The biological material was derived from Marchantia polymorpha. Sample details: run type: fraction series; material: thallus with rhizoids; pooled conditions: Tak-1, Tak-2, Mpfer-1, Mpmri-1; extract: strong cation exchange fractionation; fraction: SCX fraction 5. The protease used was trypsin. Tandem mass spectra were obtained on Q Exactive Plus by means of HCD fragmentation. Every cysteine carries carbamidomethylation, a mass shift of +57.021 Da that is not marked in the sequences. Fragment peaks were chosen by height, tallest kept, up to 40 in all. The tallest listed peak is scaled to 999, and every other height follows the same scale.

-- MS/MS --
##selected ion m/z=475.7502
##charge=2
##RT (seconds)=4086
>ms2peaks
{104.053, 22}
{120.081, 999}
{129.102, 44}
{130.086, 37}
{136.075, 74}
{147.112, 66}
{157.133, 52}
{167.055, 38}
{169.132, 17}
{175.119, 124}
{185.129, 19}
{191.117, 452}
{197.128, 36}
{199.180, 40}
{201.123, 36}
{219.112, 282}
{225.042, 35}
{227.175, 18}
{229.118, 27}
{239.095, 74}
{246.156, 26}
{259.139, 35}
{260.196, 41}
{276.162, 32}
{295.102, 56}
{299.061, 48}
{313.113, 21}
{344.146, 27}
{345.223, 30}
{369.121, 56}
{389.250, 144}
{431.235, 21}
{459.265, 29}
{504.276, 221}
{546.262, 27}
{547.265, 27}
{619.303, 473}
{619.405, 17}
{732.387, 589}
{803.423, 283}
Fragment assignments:
- y1, 175.119
- y3, 389.250
- y4, 504.276
- y5, 619.303
- y6, 732.387
- y7, 803.423
- b2, 219.112
- y2-17, 259.139
- a2, 191.117
- AI-28 internal, 157.133
- AI internal, 185.129
- ID-28 internal, 201.123
- ID internal, 229.118
- IDD internal, 344.146
- imm(F), 120.081
ID: FAIDDITR (99%)
Elemental formula: C42H67N11O14
Calculated monoisotopic mass: 949.4869 Da
Precursor error: -1.1 ppm
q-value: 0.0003
Residues whose order the peaks leave open: I6-T7